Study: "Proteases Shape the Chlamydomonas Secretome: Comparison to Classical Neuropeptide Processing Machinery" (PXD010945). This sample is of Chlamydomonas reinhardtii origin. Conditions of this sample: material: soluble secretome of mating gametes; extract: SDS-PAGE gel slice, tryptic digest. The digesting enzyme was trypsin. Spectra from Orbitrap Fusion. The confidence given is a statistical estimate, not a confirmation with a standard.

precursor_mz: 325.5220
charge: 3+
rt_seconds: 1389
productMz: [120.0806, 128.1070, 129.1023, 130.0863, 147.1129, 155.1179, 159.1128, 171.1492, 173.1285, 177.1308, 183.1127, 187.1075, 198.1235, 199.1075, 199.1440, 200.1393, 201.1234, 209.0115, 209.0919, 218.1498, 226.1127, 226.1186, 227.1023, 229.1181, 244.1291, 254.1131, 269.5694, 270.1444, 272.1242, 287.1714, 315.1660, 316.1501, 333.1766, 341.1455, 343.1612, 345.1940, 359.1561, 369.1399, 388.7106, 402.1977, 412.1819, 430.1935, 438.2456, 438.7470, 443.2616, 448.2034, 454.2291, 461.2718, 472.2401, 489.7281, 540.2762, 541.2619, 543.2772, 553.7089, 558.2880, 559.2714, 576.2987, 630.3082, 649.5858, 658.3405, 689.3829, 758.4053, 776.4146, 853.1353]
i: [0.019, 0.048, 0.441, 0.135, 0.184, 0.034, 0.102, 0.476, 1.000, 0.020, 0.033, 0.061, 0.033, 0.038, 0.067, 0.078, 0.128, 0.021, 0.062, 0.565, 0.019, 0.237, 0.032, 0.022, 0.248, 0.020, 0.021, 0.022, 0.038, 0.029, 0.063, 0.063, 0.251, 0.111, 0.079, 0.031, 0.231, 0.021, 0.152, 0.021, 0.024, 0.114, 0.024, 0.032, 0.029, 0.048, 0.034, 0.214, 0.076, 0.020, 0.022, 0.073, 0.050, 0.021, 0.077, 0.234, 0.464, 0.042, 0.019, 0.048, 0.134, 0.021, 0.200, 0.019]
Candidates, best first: {"VVSIDKDAK": "high"}
Chemical formula: C42H75N11O15 | Calculated monoisotopic mass: 973.5444 Da | Error: -0.2 ppm | Share of listed intensity explained: 67% | Backbone bonds with an ion: 8 of 8 | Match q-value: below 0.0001 | Measured neutral mass: 973.544 Da | Order not shown by the fragments: none
Fragment ions:
* 129.1023 = y1-H2O
* 130.0863 = y1-NH3
* 147.1129 = y1
* 159.1128 = internal VS-CO
* 171.1492 = a2
* 187.1075 = internal VS
* 199.1440 = b2
* 200.1393 = y2-H2O
* 201.1234 = y2-NH3
* 218.1498 = y2
* 229.1181 = internal ID
* 244.1291 = internal DK
* 315.1660 = y3-H2O
* 316.1501 = y3-NH3
* 333.1766 = y3
* 345.1940 = y6++
* 359.1561 = internal DKD
* 388.7106 = y7++
* 430.1935 = internal DKDA
* 438.2456 = y8++
* 443.2616 = y4-H2O
* 461.2718 = y4
* 472.2401 = internal IDKD
* 558.2880 = y5-H2O
* 559.2714 = y5-NH3
* 576.2987 = y5
* 689.3829 = y6
* 758.4053 = y7-H2O
* 776.4146 = y7